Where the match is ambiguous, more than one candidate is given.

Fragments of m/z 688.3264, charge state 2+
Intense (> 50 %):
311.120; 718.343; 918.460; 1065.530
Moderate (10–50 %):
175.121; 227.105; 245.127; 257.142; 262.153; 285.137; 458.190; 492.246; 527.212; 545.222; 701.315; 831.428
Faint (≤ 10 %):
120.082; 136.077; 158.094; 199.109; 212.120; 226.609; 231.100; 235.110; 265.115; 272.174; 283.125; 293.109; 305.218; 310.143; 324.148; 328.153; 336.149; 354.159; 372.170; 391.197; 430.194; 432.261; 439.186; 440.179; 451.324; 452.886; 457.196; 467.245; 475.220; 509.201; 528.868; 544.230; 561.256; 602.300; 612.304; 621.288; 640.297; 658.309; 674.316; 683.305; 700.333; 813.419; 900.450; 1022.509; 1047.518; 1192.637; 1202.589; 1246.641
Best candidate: [Acetyl]-MHFSIPETESR (99%)
Modifications: acetylation on the N-terminus; Precursor mass error: +10.5 ppm; Share of listed intensity explained: 91%; Bonds covered: 10 of 10; Organism: Mus musculus; Measured neutral mass: 1374.638 Da; Stretches of unproven order: none
Fragment ions:
* 120.082 = F immonium
* 158.094 = y1-17
* 175.121 = y1
* 199.109 = internal PE-28
* 227.105 = internal PE
* 231.100 = internal ET
* 235.110 = internal FS
* 245.127 = y2-17
* 257.142 = internal HF-28
* 262.153 = y2
* 283.125 = a2
* 285.137 = internal HF
* 293.109 = b2-18
* 310.143 = internal PET-18
* 311.120 = b2
* 328.153 = internal PET
* 354.159 = internal HFS-18
* 372.170 = internal HFS
* 391.197 = y3
* 430.194 = a3
* 440.179 = b3-18
* 457.196 = internal PETE
* 458.190 = b3
* 475.220 = y4-17
* 492.246 = y4
* 527.212 = b4-18
* 544.230 = internal PETES
* 545.222 = b4
* 621.288 = y5
* 640.297 = b5-18
* 658.309 = b5
* 700.333 = y6-18
* 701.315 = y6-17
* 718.343 = y6
* 813.419 = y7-18
* 831.428 = y7
* 900.450 = y8-18
* 918.460 = y8
* 1047.518 = y9-18
* 1065.530 = y9
* 1202.589 = y10

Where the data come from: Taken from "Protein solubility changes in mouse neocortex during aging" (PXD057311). Sampled organism(s): Mus musculus. Conditions of this sample: run type: fraction series; material: neocortex; fraction: basic pH fraction 42. Enzyme: trypsin. Data were collected with HCD fragmentation on Orbitrap Exploris 480.